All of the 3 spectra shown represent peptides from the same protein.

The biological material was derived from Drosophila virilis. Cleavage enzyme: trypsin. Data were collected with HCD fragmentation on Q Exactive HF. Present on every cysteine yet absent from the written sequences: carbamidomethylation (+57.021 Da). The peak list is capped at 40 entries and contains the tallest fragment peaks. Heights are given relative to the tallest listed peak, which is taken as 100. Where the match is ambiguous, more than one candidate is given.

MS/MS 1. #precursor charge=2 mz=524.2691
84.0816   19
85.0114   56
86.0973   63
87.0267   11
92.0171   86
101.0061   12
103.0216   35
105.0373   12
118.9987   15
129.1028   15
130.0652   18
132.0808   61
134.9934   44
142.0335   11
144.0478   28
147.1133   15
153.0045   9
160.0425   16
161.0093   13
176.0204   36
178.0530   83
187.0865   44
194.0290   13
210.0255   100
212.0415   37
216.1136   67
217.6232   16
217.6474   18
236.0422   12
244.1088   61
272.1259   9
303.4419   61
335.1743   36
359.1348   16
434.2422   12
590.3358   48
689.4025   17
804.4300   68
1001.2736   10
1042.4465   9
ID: GWDVGVVGMK - secure, 99%
Peak annotations:
  147.1133 y1
  335.1743 y3
  434.2422 y4
  590.3358 y6
  689.4025 y7
  804.4300 y8
  244.1088 b2
  359.1348 b3
  129.1028 y1-H2O
  216.1136 a2
  272.1259 int(DVG)
  84.0816 imm. K-NH3

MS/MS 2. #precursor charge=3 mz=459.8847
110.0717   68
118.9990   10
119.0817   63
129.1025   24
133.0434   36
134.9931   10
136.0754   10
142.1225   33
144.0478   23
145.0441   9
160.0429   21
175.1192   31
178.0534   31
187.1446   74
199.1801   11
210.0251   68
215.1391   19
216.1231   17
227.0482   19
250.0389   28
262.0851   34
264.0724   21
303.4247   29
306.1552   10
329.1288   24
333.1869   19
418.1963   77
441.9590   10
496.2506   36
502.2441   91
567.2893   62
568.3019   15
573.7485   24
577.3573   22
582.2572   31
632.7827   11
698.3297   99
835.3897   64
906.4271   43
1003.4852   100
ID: ITCPAHMAYGTR - secure, 99%
Peak annotations:
  175.1192 y1
  333.1869 y3
  496.2506 y4
  567.2893 y5
  698.3297 y6
  835.3897 y7
  418.1963 y7²⁺
  906.4271 y8
  1003.4852 y9
  502.2441 y9²⁺
  582.2572 y10²⁺
  632.7827 y11²⁺
  215.1391 b2
  573.7485 y10-NH3²⁺
  187.1446 a2
  262.0851 int(TC)
  306.1552 int(PAH)
  329.1288 int(CPA)
  110.0717 imm. H
  133.0434 imm. C(cam)
  136.0754 imm. Y

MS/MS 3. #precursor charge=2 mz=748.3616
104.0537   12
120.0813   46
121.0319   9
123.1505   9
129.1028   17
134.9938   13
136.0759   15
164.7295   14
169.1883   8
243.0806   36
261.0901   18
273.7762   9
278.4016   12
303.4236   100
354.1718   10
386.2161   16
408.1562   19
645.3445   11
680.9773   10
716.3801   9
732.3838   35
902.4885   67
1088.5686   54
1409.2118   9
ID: [Acetyl]-SMFWGLSMKPNR - secure, 99%
Peak annotations:
  386.2161 y3
  645.3445 y5
  732.3838 y6
  902.4885 y8
  1088.5686 y9
  261.0901 b2
  408.1562 b3
  243.0806 b2-H2O
  104.0537 imm. M
  120.0813 imm. F

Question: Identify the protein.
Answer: FK506-binding protein (Dvir\GJ14288, B4MBJ9).

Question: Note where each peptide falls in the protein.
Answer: SMFWGLSMKPNR (2-13), GWDVGVVGMK (310-319), ITCPAHMAYGTR (326-337).

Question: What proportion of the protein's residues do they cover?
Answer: 9% (34 of 359 residues).